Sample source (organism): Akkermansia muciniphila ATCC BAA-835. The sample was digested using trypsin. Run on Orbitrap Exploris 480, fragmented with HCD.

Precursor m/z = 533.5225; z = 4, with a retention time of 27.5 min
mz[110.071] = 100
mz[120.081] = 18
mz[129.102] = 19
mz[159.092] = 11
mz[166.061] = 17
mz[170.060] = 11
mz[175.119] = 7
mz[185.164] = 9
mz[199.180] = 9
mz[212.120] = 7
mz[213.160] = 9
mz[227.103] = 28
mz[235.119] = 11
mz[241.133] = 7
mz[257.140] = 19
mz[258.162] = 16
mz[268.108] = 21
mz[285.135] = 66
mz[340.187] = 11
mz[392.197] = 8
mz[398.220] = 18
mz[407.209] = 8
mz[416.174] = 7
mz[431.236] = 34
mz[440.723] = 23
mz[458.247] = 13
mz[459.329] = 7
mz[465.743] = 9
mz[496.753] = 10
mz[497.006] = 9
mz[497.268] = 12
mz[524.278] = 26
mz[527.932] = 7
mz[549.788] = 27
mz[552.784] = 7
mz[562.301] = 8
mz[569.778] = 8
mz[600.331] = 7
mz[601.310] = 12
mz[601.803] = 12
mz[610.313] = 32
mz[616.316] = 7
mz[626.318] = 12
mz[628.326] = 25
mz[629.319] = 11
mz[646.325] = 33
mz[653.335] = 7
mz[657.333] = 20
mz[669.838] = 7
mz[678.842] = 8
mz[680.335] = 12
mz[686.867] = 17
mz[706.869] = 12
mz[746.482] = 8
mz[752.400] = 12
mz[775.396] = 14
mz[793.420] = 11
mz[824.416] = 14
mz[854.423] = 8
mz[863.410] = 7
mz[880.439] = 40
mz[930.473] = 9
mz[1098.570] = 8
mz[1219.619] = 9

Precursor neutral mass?
2130.061 Da, found by subtracting 1.00728 from the m/z and multiplying the difference by 4.

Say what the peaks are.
[(110.07, "imm. H"), (120.08, "imm. F"), (175.12, "y1"), (185.16, "internal IV-CO"), (213.16, "internal IV"), (227.10, "internal PE"), (235.12, "internal HP"), (257.14, "a2"), (285.14, "b2"), (340.19, "internal PEI"), (392.20, "y8++"), (398.22, "b3"), (407.21, "y12+++"), (416.17, "internal MFH"), (431.24, "y5"), (440.72, "y9++"), (496.75, "y18++++"), (497.01, "y18++++ M+1"), (497.27, "y10++"), (552.78, "y11-H2O++"), (569.78, "b9++"), (600.33, "a5"), (601.31, "y12-H2O++"), (601.80, "y12-NH3++"), (610.31, "y12++"), (616.32, "y17+++"), (626.32, "b10++"), (628.33, "b5"), (646.33, "y7"), (669.84, "y13-H2O++"), (678.84, "y13++"), (775.40, "b6"), (863.41, "y9-NH3"), (880.44, "y9"), (1219.62, "y12")]

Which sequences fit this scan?
  FHIVMFHPEIPHNTGAAGR (almost certain)
Probably mixed in: WVTNPAHIEQTFR [z=3] - y5 680.34, y6 793.42, y7 930.47, y9 1098.57